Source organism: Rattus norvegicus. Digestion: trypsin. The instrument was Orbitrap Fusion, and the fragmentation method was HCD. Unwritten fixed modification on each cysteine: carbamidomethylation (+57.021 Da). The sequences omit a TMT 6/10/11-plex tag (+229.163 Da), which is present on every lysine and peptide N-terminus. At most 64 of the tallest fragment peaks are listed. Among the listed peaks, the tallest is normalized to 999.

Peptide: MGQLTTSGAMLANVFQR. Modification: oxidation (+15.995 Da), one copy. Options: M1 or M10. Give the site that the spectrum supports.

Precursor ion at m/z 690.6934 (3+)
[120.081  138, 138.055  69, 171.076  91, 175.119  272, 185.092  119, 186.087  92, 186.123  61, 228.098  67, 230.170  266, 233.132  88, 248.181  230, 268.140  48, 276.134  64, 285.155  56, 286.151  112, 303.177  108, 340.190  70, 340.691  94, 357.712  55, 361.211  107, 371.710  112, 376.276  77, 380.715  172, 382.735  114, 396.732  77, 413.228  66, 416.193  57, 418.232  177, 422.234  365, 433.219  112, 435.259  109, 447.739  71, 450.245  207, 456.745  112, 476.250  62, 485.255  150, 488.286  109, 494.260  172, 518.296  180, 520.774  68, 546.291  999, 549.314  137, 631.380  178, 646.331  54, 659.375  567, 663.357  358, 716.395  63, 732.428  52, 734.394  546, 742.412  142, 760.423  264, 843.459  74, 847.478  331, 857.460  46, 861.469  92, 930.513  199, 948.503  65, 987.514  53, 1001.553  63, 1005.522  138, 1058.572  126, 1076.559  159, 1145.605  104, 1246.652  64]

A modification at M10 accounts for b3 at 546.291, b4 at 659.375 and b5 at 760.423, whereas one at M1 does not. It is on M10, making the peptide MGQLTTSGAM[Oxidation]LANVFQR.

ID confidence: secure, 99%
Peak assignments:
imm F	120.081
y1	175.119
int GQ	186.087
tag ion	230.170
int FQ	276.134
int ANV	285.155
y2-NH3	286.151
y2	303.177
b1	361.211
b2	418.232
y3-NH3	433.219
y3	450.245
a3	518.296
b3	546.291
y4	549.314
a4	631.380
y5-NH3	646.331
b4	659.375
y5	663.357
a5	732.428
y6	734.394
b5-H2O	742.412
b5	760.423
b6-H2O	843.459
y7	847.478
b6	861.469
y8-CH4SO	930.513
b7	948.503
b8-H2O	987.514
y9-CH4SO	1001.553
b8	1005.522
y10-CH4SO	1058.572
b9	1076.559
y11-CH4SO	1145.605
y12-CH4SO	1246.652